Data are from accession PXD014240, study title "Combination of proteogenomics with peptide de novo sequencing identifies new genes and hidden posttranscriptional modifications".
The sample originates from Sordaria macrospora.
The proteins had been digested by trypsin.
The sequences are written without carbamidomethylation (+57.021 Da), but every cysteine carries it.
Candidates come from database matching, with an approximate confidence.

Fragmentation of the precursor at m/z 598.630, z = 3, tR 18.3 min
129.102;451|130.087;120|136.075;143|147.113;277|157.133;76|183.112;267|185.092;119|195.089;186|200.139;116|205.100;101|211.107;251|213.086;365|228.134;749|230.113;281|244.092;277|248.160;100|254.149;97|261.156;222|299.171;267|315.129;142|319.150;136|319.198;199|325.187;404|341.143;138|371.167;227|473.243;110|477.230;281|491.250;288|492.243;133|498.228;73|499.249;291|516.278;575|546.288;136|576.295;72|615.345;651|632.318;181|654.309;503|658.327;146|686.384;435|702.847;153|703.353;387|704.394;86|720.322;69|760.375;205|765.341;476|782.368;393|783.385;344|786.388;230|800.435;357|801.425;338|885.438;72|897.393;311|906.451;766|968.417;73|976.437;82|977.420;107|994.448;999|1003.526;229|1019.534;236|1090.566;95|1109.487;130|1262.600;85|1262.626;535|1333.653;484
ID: KSSVNVANPDQYGDATK (99%)
Modified residues: none | Calculated monoisotopic mass: 1792.8592 Da | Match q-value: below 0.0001 | Protein match: DUF1760-domain-containing protein (SMACR_06706, A0A8S8ZS71) | Location: 185-201
Matched peaks:
147.113: y(1)
248.160: y(2)
319.198: y(3)
491.250: y(5)
654.309: y(6)
782.368: y(7)
897.393: y(8)
994.448: y(9)
516.278: b(5)
615.345: b(6)
686.384: b(7)
800.435: b(8)
129.102: y(1)-H2O
130.087: y(1)-NH3
319.150: y(6)-NH3 2+
765.341: y(7)-NH3
976.437: y(9)-H2O
977.420: y(9)-NH3
499.249: b(5)-NH3
299.171: b(6)-H2O 2+
185.092: internal-PD-CO
213.086: internal-PD
244.092: internal-DQ
341.143: internal-PDQ
136.075: Y immonium